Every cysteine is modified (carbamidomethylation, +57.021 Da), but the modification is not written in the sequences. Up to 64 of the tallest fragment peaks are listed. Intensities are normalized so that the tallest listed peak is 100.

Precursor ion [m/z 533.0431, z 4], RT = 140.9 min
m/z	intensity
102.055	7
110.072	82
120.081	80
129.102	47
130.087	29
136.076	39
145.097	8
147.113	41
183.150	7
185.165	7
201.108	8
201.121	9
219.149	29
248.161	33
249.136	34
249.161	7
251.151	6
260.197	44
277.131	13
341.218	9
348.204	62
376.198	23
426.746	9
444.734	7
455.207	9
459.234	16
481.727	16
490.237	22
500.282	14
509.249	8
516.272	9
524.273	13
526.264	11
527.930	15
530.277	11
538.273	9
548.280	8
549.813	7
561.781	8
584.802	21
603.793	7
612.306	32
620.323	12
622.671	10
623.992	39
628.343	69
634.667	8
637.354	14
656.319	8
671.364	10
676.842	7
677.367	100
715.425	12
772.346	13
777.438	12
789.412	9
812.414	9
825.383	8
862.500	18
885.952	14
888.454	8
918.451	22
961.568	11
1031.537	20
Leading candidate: VFFRAGVLAHLEEERDLK [99%]
PTMs: none; Bonds covered: 10 of 17; Measured neutral mass: 2128.143 Da
Labelled peaks: y1 at 147.113 | y2 at 260.197 | y6 at 789.412 | y7 at 918.451 | y8 at 1031.537 | y8++ at 516.272 | y9++ at 584.802 | y10++ at 620.323 | y16+++ at 628.343 | y17+++ at 677.367 | b7 at 777.438 | b9 at 961.568 | b10++ at 549.813 | b16+++ at 623.992 | y1-H2O at 129.102 | y1-NH3 at 130.087 | b3-H2O at 376.198 | a2 at 219.149 | HL internal at 251.151 | AGVL internal at 341.218 | imm E at 102.055 | imm H at 110.072 | imm F at 120.081

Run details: Sampled organism(s): Homo sapiens. The sample: method: Q Exactive, LC-MS/MS. Enzyme: trypsin. Peptide fragmentation: HCD.